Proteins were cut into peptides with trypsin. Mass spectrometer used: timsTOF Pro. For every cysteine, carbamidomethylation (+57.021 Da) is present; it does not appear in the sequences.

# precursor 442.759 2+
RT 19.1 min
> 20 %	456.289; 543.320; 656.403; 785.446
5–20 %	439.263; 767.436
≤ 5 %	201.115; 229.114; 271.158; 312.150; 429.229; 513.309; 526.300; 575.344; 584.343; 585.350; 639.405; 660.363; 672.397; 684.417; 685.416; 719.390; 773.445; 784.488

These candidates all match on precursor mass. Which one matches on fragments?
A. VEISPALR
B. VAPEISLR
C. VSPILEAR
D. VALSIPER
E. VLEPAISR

Candidate A: VEISPALR.

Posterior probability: 99%
Ions assigned: 456.289 is y4, 543.320 is y5, 656.403 is y6, 785.446 is y7, 229.114 is b2, 429.229 is b4, 439.263 is y4-NH3, 767.436 is y7-H2O